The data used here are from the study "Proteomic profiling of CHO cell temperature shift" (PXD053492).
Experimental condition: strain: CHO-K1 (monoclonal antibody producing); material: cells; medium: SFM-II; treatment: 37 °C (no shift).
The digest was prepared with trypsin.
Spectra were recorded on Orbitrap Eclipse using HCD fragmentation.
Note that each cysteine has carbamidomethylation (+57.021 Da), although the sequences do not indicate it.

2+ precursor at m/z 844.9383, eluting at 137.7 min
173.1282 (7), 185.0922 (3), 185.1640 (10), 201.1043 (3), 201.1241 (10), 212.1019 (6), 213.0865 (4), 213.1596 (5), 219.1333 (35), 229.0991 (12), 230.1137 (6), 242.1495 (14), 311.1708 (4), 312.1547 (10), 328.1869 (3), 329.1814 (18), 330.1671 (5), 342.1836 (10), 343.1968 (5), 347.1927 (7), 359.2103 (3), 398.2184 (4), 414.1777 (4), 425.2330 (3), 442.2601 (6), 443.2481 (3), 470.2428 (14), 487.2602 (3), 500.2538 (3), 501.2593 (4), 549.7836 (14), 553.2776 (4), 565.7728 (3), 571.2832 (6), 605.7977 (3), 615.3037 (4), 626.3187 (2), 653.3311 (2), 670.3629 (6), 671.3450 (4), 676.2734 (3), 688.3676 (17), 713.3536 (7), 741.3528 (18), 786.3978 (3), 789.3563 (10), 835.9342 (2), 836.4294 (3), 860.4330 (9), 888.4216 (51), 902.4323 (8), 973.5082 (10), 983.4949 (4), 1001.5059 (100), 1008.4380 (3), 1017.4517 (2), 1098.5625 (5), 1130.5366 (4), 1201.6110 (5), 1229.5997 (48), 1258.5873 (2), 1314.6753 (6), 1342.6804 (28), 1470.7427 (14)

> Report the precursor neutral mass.
A neutral mass of 1687.862 Da follows from (m/z − 1.00728) × 2.

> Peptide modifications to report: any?
Modifications to report: none.

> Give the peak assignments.
185.1640 is a2 | 201.1043 is internal-PM-CO | 201.1241 is y2-H2O | 212.1019 is internal-QT-H2O | 213.1596 is b2 | 219.1333 is y2 | 229.0991 is internal-PM | 230.1137 is internal-QT | 242.1495 is internal-LQ | 328.1869 is b3 | 329.1814 is y3-H2O | 330.1671 is y3-NH3 | 342.1836 is internal-LPM | 343.1968 is internal-LQT | 347.1927 is y3 | 398.2184 is internal-HFL | 414.1777 is internal-FEH | 443.2481 is y4-NH3 | 470.2428 is internal-PMLQ | 501.2593 is b8(2+) | 549.7836 is b9(2+) | 615.3037 is b10(2+) | 670.3629 is y6-H2O | 671.3450 is y6-NH3 | 688.3676 is y6 | 741.3528 is b6 | 786.3978 is b13(2+) | 835.9342 is precursor-H2O(2+) | 836.4294 is precursor-NH3(2+) | 860.4330 is a7 | 888.4216 is b7 | 973.5082 is a8 | 983.4949 is b8-H2O | 1001.5059 is b8 | 1098.5625 is b9 | 1201.6110 is a10 | 1229.5997 is b10 | 1342.6804 is b11 | 1470.7427 is b12

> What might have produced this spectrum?
* VLDFEHFLPMLQTV - 99%

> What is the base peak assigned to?
At m/z 1001.5059: b8, corresponding to the first 8 residues (VLDFEHFL), charge 1+.

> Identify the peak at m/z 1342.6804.
m/z 1342.6804 is labelled b11, which refers to the first 11 residues (VLDFEHFLPML), charge 1+.

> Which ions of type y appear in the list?
y2, y3 and y6.